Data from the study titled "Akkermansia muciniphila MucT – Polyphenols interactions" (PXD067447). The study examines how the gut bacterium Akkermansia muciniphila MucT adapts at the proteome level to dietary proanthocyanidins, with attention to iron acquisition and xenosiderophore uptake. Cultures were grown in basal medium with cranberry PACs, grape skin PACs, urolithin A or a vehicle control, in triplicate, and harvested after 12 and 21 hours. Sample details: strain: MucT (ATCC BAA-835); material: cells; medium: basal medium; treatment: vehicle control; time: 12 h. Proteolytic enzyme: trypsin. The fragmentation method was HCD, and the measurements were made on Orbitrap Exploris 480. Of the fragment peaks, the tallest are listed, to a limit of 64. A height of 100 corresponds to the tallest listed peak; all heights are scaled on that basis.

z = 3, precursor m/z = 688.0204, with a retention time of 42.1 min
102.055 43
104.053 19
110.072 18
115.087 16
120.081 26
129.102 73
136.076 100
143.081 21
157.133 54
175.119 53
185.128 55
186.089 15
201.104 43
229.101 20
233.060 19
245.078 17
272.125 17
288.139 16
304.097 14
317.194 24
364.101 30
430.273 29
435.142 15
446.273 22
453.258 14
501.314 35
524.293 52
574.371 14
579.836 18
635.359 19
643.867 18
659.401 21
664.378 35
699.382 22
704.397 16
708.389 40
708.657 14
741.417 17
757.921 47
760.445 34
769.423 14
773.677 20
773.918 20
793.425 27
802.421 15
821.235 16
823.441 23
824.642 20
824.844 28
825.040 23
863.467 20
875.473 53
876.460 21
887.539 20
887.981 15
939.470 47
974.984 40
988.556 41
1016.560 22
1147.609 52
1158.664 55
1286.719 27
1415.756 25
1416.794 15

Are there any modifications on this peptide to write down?
No, none to report.

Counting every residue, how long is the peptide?
Length: 18 residues.

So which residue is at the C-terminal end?
R = arginine.

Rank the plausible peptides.
IACEMVEQGLIDWKTAVR (confidence 99%)

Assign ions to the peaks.
102.055 is Imm-E, 104.053 is Imm-M, 157.133 is a2, 175.119 is y1, 185.128 is b2, 186.089 is int(QG), 233.060 is int(CE), 288.139 is b3, 304.097 is int(ACE), 364.101 is int(CEM), 446.273 is y4, 574.371 is y5, 579.836 is y10^2, 635.359 is y11-17^2, 643.867 is y11^2, 699.382 is y12-18^2, 708.389 is y12^2, 757.921 is y13^2, 760.445 is y6, 823.441 is y14^2, 875.473 is y7, 939.470 is y16^2, 974.984 is y17^2, 988.556 is y8, 1158.664 is y10, 1286.719 is y11, 1415.756 is y12
Probably mixed in: AAEVQNNQDNHHHLPLFESIDEVEYAIAAR (5+, m/z 686.94): 143.081 is b2, 272.125 is b3, 317.194 is y3, 501.314 is y5, 664.378 is y6, 793.425 is y7